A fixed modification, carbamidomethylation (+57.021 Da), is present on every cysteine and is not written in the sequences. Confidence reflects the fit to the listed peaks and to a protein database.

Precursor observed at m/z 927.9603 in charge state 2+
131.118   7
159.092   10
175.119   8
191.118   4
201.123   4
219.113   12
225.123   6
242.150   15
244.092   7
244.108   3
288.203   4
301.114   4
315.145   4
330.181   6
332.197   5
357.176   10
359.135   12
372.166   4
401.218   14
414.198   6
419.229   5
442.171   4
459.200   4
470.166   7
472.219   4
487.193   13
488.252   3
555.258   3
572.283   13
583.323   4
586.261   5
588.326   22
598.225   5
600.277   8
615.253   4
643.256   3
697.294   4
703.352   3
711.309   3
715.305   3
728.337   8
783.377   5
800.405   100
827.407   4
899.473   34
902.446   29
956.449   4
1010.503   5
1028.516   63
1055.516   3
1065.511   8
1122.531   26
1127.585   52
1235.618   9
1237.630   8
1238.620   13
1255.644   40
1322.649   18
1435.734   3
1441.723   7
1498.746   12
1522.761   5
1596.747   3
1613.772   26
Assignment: IQDGWQVEVPDNWLR, 99%
Modified residues: none
Chemical formula: C84H123N23O25
Theoretical neutral mass: 1853.9060 Da
Precursor error: +0.0 ppm
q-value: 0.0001
Order not fixed by the main ion series: I1-Q2, N12-W13
Matched peaks: y6 at 800.405, y8 at 1028.516, y9 at 1127.585, y10 at 1255.644, y7 at 899.473, y13 at 1613.772, y4 at 588.326, b2 at 242.150, a5 at 572.283, QDGW internal at 487.193, y10-NH3 at 1238.620, DGW internal at 359.135, y12 at 1498.746, W immonium at 159.092, b3 at 357.176, b5 at 600.277, b6 at 728.337, y1 at 175.119, y10-H2O at 1237.630, y11 at 1441.723, QD internal at 244.092, b4 at 414.198, b2-NH3 at 225.123, y6-NH3 at 783.377, y8-H2O at 1010.503, b7 at 827.407, GWQ internal at 372.166, QDG internal at 301.114, y2 at 288.203, WQ internal at 315.145, b8 at 956.449, GW internal at 244.108, b9 at 1055.516, b6-NH3 at 711.309, y5 at 703.352, y13-NH3 at 1596.747
Probably mixed in: FALSLSLGYPSEAEELK, 2+, precursor 927.48. Ions: b2 at 219.113, b3 at 332.197, b4 at 419.229, y8 at 902.446, y9 at 1065.511, y10 at 1122.531, y11 at 1235.618, y12 at 1322.649, y13 at 1435.734, y14 at 1522.761

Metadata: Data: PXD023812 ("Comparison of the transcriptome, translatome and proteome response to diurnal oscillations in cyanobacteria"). This one is from Synechocystis sp. PCC 6803 substr. GT-I. The study asks why oscillating transcription under day-night cycles does not translate into oscillating protein levels in cyanobacteria. Synechocystis sp. PCC 6803 was grown in a turbidostat photobioreactor under an artificial sinusoidal day-night light regime and sampled at five diurnal time points in duplicate. The runs are the shotgun proteomics layer of a transcriptome, translatome and proteome comparison. Conditions of this sample: strain: PCC 6803 substrain GT-I; material: cells; medium: BG-11; setting: turbidostat photobioreactor, artificial day-night light regime, 7% CO2. Proteins were digested with trypsin. Mass spectrometer: Q Exactive HF. Fragmentation method: HCD.